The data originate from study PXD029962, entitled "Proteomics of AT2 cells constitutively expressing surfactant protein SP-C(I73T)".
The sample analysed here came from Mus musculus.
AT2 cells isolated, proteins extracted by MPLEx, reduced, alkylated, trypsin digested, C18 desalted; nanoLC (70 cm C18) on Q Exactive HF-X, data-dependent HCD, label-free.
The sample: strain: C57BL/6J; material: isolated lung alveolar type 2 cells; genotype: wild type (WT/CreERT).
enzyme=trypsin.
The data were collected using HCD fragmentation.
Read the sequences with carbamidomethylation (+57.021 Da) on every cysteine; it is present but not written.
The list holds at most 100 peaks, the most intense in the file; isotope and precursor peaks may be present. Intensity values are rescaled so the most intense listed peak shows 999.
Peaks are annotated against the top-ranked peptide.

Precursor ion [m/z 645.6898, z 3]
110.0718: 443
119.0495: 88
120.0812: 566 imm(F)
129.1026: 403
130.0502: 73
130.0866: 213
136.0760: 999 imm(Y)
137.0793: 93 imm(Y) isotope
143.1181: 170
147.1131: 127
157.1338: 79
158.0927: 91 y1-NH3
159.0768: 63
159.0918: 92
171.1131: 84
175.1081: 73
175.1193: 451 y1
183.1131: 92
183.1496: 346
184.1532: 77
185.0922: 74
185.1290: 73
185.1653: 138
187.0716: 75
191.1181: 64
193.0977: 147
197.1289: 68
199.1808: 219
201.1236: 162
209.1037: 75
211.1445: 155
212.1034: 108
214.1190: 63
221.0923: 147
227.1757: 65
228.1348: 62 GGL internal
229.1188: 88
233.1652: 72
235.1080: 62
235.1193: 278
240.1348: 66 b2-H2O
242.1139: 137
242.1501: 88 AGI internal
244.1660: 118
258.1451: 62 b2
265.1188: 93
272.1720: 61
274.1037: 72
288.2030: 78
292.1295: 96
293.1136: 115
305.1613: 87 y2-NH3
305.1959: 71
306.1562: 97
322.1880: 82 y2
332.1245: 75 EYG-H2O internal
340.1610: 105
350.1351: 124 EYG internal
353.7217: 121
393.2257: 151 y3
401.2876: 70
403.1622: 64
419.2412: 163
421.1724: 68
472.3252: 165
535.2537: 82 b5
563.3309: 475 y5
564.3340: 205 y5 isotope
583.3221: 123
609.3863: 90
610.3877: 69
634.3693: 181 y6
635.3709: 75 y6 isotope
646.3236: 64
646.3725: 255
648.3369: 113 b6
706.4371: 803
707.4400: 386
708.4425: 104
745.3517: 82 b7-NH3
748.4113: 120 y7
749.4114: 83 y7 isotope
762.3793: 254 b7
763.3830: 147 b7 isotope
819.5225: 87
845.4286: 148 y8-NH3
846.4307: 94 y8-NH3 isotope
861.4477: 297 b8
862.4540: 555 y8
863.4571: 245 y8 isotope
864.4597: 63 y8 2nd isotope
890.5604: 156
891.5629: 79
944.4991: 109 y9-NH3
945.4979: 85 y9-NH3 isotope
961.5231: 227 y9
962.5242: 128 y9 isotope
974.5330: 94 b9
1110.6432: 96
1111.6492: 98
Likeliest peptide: KEYGGLNVLVNNAGIAFR
Chance of being right: 99%
Monoisotopic mass: 1934.0374 Da
Matched intensity: 44%
Bonds covered: 13 of 17
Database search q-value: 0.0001
Protein match: Carbonyl reductase [NADPH] 3 (Cbr3, Q8K354)
Residues: 79-96
Species: Mus musculus
Order not shown by the fragments: K1-E2, Y3-G5, G14-I15